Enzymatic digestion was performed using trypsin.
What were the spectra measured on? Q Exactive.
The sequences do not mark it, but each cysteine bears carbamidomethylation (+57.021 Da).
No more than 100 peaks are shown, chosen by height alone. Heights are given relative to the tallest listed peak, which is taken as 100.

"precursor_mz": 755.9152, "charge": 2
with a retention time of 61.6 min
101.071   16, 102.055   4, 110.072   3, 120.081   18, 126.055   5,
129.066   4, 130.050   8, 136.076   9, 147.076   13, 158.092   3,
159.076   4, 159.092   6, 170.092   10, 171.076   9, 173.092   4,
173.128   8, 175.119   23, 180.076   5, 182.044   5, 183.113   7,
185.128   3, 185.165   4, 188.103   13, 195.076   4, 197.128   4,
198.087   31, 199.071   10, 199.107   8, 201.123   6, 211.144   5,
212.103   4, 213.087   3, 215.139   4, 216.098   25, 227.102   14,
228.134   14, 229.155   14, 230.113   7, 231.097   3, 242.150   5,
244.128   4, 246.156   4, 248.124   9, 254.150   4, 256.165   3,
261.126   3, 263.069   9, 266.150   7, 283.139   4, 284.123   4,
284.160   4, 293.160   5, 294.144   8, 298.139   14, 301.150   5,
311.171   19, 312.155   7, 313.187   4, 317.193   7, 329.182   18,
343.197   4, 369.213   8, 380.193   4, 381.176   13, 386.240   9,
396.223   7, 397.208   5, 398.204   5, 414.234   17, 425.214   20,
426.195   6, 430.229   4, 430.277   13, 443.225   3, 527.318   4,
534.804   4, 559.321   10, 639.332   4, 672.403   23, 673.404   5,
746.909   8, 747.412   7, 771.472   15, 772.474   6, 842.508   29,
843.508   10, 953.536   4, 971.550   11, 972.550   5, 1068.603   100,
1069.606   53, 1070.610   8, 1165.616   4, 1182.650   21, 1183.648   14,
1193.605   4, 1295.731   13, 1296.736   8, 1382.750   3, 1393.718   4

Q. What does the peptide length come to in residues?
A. Peptide length = 14 residues.

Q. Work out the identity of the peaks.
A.
175.119 y1 +R
246.156 y2 +A
317.193 y3 +A
430.277 y4 +I
559.321 y5 +E
672.403 y6 +L
771.472 y7 +V
386.240 y7++
842.508 y8 +A
971.550 y9 +E
1068.603 y10 +P
534.804 y10++
1182.650 y11 +N
1295.731 y12 +L
1382.750 y13 +S
216.098 b2 +QS
329.182 b3 +L
443.225 b4 +N
158.092 y1-NH3
953.536 y9-H2O
1165.616 y11-NH3
198.087 b2-H2O
199.071 b2-NH3
311.171 b3-H2O
312.155 b3-NH3
425.214 b4-H2O
426.195 b4-NH3
101.071 a1
188.103 a2
746.909 prec-H2O++
173.128 int SL-CO
183.113 int SL-H2O
185.128 int IA
199.107 int PE-CO
201.123 int SL
212.103 int NP
227.102 int PE
228.134 int LN
256.165 int IAA
298.139 int PEA
397.208 int PEAV
639.332 int PEAVLE
102.055 Imm-E
673.404 y6 13C
747.412 prec-H2O++ 13C
772.474 y7 13C
843.508 y8 13C
972.550 y9 13C
1069.606 y10 13C
1070.610 y10 13C2
1183.648 y11 13C
1296.736 y12 13C

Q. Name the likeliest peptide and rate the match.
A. QSLNPEAVLEIAAR, very high

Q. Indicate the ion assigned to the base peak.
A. The ion y10 accounts for m/z 1068.603: the last 10 residues (PEAVLEIAAR), charge 1+.